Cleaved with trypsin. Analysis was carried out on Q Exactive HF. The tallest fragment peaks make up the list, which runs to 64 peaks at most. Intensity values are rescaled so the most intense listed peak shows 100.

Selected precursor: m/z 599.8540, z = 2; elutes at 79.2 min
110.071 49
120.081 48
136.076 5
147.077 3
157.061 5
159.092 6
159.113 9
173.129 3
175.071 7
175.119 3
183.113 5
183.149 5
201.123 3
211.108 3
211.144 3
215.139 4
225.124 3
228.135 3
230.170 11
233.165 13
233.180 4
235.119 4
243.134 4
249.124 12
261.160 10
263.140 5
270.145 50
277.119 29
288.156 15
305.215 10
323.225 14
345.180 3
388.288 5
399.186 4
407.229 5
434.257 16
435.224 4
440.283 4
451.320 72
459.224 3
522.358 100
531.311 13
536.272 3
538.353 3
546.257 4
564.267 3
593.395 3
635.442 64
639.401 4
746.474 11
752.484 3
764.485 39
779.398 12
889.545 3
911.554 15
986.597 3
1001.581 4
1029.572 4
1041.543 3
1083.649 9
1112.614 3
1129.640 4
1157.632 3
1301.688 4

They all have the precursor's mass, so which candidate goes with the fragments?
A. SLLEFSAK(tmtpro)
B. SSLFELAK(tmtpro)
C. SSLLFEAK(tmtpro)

Option B. Match counts for b and y ions: 3 for A, 9 for B and 5 for C.

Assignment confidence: 99%
Fragment assignments: immonium F 120.081; a2+ 147.077; b2-H2O+ 157.061; int SL-CO 173.129; b2+ 175.071; int SL-H2O 183.113; int SL 201.123; int EL-CO 215.139; int EL-H2O 225.124; int LF-CO 233.165; int EL 243.134; int FE-CO 249.124; int LF 261.160; b3-H2O+ 270.145; int FE 277.119; b3+ 288.156; tag ion 305.215; a4+ 407.229; b4+ 435.224; y1+ 451.320; y2+ 522.358; a5+ 536.272; b5-H2O+ 546.257; b5+ 564.267; y3+ 635.442; y4-H2O+ 746.474; y4+ 764.485; y5+ 911.554